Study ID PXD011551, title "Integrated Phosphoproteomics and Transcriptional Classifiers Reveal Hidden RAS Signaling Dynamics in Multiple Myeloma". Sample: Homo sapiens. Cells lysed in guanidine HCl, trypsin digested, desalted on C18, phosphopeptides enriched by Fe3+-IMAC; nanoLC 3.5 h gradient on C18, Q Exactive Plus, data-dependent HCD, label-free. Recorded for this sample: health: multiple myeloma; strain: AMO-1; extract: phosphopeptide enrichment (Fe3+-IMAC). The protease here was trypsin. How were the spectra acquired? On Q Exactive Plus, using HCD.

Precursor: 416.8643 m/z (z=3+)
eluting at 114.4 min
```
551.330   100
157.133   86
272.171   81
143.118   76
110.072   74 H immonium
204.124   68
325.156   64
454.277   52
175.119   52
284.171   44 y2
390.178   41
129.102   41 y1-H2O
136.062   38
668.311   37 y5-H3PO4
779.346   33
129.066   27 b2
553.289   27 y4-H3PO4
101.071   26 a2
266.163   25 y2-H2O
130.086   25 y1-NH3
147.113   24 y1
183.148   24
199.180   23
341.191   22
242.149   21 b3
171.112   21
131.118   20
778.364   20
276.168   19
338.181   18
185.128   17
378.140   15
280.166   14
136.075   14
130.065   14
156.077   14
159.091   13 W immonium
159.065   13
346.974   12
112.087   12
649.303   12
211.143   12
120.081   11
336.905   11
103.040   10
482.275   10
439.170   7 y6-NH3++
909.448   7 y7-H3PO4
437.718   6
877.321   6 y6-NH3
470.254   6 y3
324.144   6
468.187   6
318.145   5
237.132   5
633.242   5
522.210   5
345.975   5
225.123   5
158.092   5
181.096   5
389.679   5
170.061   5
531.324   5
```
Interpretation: AGIIQDT(ph)WHK [99%]
Mods: phosphorylation on T7 | Molecular formula: C53H82N15O18P | Cleavages seen: 5 of 9 | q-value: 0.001 | From protein: Ribosome-binding protein 1 (RRBP1, Q9P2E9) | Location: 678-687 | Protein's organism: Homo sapiens | Precursor neutral mass: 1247.571 Da | Stretches of unproven order: A1-G2, I4-T7